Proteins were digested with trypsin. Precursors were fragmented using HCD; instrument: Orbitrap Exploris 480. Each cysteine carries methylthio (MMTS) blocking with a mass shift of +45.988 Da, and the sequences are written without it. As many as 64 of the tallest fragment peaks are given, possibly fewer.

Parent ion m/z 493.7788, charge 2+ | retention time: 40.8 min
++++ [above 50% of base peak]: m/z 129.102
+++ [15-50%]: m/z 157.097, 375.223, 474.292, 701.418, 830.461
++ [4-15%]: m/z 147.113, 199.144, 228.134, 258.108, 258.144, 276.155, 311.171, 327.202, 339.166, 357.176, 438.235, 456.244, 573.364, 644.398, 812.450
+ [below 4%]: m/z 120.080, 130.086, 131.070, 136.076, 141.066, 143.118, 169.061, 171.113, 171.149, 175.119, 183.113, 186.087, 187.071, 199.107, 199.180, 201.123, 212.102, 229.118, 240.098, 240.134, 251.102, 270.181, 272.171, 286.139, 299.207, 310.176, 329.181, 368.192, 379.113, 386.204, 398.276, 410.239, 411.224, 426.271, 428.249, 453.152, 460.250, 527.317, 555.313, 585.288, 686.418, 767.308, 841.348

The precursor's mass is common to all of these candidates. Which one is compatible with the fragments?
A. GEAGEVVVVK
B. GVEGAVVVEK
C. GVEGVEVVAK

The answer is GVEGAVVVEK, option B. Matching b and y ions: 3 for A, 10 for B and 6 for C.

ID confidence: 0.99
Marked peaks: 147.11 is y1, 276.16 is y2, 375.22 is y3, 474.29 is y4, 573.36 is y5, 644.40 is y6, 701.42 is y7, 830.46 is y8, 157.10 is b2, 286.14 is b3, 130.09 is y1-NH3, 812.45 is y8-H2O, 129.10 is a2, 258.14 is a3, 143.12 is int AV-CO, 169.06 is int EG-H2O, 171.11 is int AV, 171.15 is int VV-CO, 187.07 is int EG, 199.14 is int VV, 201.12 is int VE-CO, 228.13 is int GAV, 229.12 is int VE, 240.10 is int EGA-H2O, 258.11 is int EGA, 270.18 is int AVV, 327.20 is int GAVV, 357.18 is int VEGA